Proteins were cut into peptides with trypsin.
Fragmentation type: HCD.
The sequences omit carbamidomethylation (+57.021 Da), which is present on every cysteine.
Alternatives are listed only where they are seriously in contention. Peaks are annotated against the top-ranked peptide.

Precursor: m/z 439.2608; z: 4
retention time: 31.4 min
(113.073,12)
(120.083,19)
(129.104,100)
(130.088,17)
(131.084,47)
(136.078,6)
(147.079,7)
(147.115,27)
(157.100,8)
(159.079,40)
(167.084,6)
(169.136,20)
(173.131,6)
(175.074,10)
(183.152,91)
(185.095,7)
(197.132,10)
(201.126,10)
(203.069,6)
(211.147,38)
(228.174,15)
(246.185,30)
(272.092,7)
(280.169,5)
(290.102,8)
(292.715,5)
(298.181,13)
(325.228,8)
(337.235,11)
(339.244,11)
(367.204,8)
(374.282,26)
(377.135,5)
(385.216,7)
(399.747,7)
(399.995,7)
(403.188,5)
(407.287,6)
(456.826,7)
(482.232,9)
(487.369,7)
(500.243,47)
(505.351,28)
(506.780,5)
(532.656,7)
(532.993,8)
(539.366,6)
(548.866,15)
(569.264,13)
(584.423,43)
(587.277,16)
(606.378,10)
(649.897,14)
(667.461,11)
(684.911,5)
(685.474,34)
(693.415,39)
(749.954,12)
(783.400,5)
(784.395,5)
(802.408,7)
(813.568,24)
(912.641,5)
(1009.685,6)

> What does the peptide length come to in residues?
Residues: 17.

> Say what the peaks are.
y1-18 129.104; y1-17 130.088; a2 131.084; internal-SS-28 147.079; y1 147.115; internal-SP-28 157.100; b2 159.079; internal-SP-18 167.084; internal-PV-28 169.136; internal-LS-28 173.131; internal-SS 175.074; internal-PL-28 183.152; internal-SP 185.095; internal-PV 197.132; internal-LS 201.126; internal-SD 203.069; internal-PL 211.147; y2-18 228.174; y2 246.185; internal-SSD-18 272.092; internal-SPL-18 280.169; internal-SSD 290.102; y5^2+ 292.715; internal-SPL 298.181; internal-PVK 325.228; y9^3+ 337.235; internal-PIK 339.244; y3 374.282; internal-SSDS 377.135; internal-SPLS 385.216; y15^4+ 399.747; y15^4+ iso1 399.995; internal-LSSD 403.188; y7^2+ 407.287; y8^2+ 456.826; y4 487.369; internal-PLSSD 500.243; y9^2+ 505.351; y15^3+ 532.656; y15^3+ iso1 532.993; y10^2+ 548.866; y5 584.423; internal-PLSSDS 587.277; y11^2+ 606.378; y12^2+ 649.897; y6-18 667.461; y6 685.474; y13^2+ 693.415; y14^2+ 749.954; y7 813.568; y8 912.641; y9 1009.685

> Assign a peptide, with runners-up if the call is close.
ASPLSSDSPVKTPIKVK 0.99